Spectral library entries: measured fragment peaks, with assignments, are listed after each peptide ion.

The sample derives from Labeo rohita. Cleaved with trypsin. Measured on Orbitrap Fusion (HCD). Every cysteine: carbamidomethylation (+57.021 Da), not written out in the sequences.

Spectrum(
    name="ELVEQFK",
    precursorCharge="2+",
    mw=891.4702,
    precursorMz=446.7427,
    mass_to_charge=[101.070, 102.054, 110.070, 120.080, 127.085, 129.064, 129.101, 130.085, 141.064, 141.101, 147.111, 149.043, 150.044, 166.060, 167.054, 168.054, 173.464, 173.483, 175.117, 177.101, 183.111, 185.163, 197.127, 201.122, 215.137, 223.062, 223.153, 225.041, 225.121, 229.116, 234.122, 240.096, 243.132, 251.148, 258.107, 276.168, 294.179, 296.194, 304.159, 324.189, 325.676, 325.986, 330.149, 342.016, 343.994, 357.174, 359.025, 360.026, 361.023, 404.225, 405.210, 422.236, 430.085, 433.200, 516.241, 533.268, 544.232, 551.277, 562.244, 650.344, 659.296, 763.428, 839.384, 857.390],
    abundance=[42, 72, 141, 145, 34, 64, 117, 82, 36, 34, 135, 126, 44, 85, 187, 64, 51, 42, 111, 71, 34, 46, 444, 436, 465, 40, 69, 61, 72, 144, 90, 82, 89, 202, 88, 56, 336, 52, 81, 49, 44, 34, 40, 63, 51, 125, 450, 999, 762, 120, 192, 134, 52, 75, 63, 293, 41, 537, 50, 455, 88, 33, 47, 207],
    ann=["immonium Q", "a1", "", "immonium F", "", "", "y1-H2O", "y1-NH3", "", "", "y1", "", "", "", "", "", "", "", "", "", "", "", "", "", "a2", "", "", "", "b2-H2O", "", "", "", "b2", "", "", "y2-H2O", "y2", "", "", "b3-H2O", "y5++", "", "", "", "", "int. VEQ", "", "", "", "y3-H2O", "y3-NH3", "y3", "", "", "", "y4-H2O", "", "y4", "", "y5", "", "y6", "", ""]
)
P(correct): 99%

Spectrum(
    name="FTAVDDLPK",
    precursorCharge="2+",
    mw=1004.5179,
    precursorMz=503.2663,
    mass_to_charge=[110.070, 120.080, 129.101, 130.085, 131.117, 136.075, 143.117, 145.096, 147.112, 149.044, 157.132, 167.054, 171.112, 173.091, 173.468, 175.118, 176.106, 183.148, 185.126, 186.090, 189.068, 199.180, 201.122, 221.127, 226.153, 231.111, 242.149, 244.164, 249.121, 281.050, 299.060, 302.148, 316.153, 322.185, 344.974, 357.246, 359.026, 359.160, 401.165, 415.034, 415.175, 423.761, 456.314, 472.275, 496.231, 514.252, 566.255, 587.300, 631.296, 647.382, 659.301, 674.355, 681.278, 686.367, 717.312, 729.428, 738.300, 757.404, 759.378, 763.405, 781.413, 821.421, 858.450, 863.431],
    abundance=[102, 999, 247, 79, 51, 214, 138, 56, 208, 160, 145, 52, 73, 46, 141, 211, 388, 45, 53, 49, 80, 92, 54, 454, 75, 194, 56, 522, 169, 172, 390, 95, 90, 256, 60, 56, 53, 92, 115, 164, 51, 66, 48, 46, 111, 46, 67, 141, 43, 169, 100, 107, 45, 189, 250, 43, 274, 500, 56, 76, 49, 129, 235, 54],
    ann=["", "immonium F", "y1-H2O", "y1-NH3", "", "", "int. AV-CO", "int. TA-CO", "y1", "", "", "", "int. AV", "int. TA", "", "", "", "", "", "", "", "", "", "a2", "y2-H2O", "b2-H2O", "", "y2", "b2", "", "", "b3-H2O", "", "", "", "y3", "", "", "int. AVDD", "", "", "", "", "y4", "", "", "", "y5", "", "", "", "", "", "y6", "", "", "", "y7", "", "", "", "", "y8", ""]
)
P(correct): 99%

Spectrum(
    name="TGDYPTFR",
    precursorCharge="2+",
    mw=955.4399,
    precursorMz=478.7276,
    mass_to_charge=[104.052, 110.070, 120.080, 129.101, 130.085, 131.080, 136.075, 141.065, 147.112, 159.075, 173.472, 175.118, 183.148, 185.164, 199.107, 199.179, 201.122, 202.117, 226.081, 226.117, 227.174, 228.133, 229.116, 242.185, 244.128, 251.101, 256.090, 260.195, 260.646, 274.101, 305.159, 316.126, 338.179, 344.122, 357.212, 375.222, 409.169, 422.756, 423.233, 451.263, 469.245, 472.237, 487.294, 488.304, 502.279, 503.260, 520.284, 550.330, 563.289, 585.321, 600.383, 616.394, 618.318, 666.328, 683.345, 698.400, 713.398, 728.406, 729.415, 731.422, 798.371, 843.463, 844.501, 855.392],
    abundance=[73, 46, 42, 230, 102, 145, 342, 50, 228, 263, 138, 230, 37, 43, 56, 390, 124, 59, 48, 41, 63, 44, 37, 49, 72, 101, 70, 341, 135, 539, 43, 59, 79, 41, 58, 62, 53, 64, 87, 144, 85, 163, 78, 74, 58, 105, 999, 139, 46, 147, 44, 87, 54, 38, 471, 221, 63, 45, 82, 447, 236, 57, 125, 181],
    ann=["", "", "immonium F", "", "", "a2", "immonium Y", "b2-H2O", "", "b2", "", "y1", "", "", "int. PT", "", "", "", "", "", "", "", "", "", "", "", "b3-H2O", "", "y4++", "b3", "y2-NH3", "", "", "", "", "", "", "", "y3", "", "", "", "", "", "y4-H2O", "y4-NH3", "y4", "", "", "", "", "", "", "", "y5", "", "", "", "", "", "y6", "", "", "y7"]
)
P(correct): 99%

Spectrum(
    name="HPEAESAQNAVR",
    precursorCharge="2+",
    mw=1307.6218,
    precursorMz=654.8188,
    mass_to_charge=[110.070, 158.091, 173.475, 175.118, 199.106, 227.101, 235.117, 298.137, 345.219, 346.102, 346.149, 364.160, 399.186, 427.181, 459.265, 509.222, 518.228, 564.237, 568.772, 577.279, 577.772, 586.285, 587.302, 623.812, 624.801, 636.803, 645.809, 645.937, 658.356, 745.390, 874.431, 945.468, 1018.458, 1056.498, 1057.504, 1074.509, 1134.522, 1154.545, 1171.256, 1171.561, 1172.280],
    abundance=[309, 12, 57, 70, 64, 119, 319, 51, 11, 13, 179, 25, 11, 31, 17, 10, 11, 12, 10, 25, 11, 279, 47, 12, 11, 34, 999, 17, 46, 125, 83, 316, 12, 16, 20, 306, 13, 16, 11, 359, 13],
    ann=["immonium H", "y1-NH3", "", "y1", "int. PE-CO", "int. PE", "b2", "int. PEA", "y3", "", "b3-H2O", "b3", "", "int. PEAE", "y4", "b10-H2O++", "b10++", "b5", "", "y11-H2O++", "y11-NH3++", "y11++", "", "", "", "", "p-H2O++", "", "y6", "y7", "y8", "y9", "", "y10-H2O", "y10-H2O isotope", "y10", "", "y11-NH3", "", "y11", ""]
)
P(correct): 99%